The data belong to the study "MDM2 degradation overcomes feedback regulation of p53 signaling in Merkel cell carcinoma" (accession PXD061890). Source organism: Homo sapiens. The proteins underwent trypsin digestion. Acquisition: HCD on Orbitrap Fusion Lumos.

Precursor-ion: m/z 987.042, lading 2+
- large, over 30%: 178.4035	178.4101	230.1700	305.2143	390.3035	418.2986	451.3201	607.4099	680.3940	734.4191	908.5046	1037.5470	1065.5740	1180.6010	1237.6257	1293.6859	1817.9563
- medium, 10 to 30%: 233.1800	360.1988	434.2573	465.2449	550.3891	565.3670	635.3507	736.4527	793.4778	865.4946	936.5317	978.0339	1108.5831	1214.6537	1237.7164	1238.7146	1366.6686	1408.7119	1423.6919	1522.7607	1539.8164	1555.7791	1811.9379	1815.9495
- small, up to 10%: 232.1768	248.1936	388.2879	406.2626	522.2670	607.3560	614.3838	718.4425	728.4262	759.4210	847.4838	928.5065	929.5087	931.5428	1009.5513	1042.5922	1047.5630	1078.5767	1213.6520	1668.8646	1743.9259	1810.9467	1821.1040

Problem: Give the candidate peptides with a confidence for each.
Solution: [TMTpro]-IFDIDEAEEGVK[TMTpro] (confidence 99%)

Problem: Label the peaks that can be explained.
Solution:
451.32 y1
680.39 b3
418.30 b1
908.50 b5
607.41 y3
1037.55 b6
1065.57 y7
305.21 cleaved tag
390.30 a1
1293.69 y9
1180.60 y8
1237.63 b8
1366.67 b9
936.53 y6
736.45 y4
1108.58 b7
793.48 b4
1423.69 b10
1555.78 y11
565.37 b2
865.49 y5
1522.76 b11
978.03 prec-H2O 2+
1408.71 y10
550.39 y2
1047.56 y7-H2O
718.44 y4-H2O
1009.55 a6
847.48 y5-H2O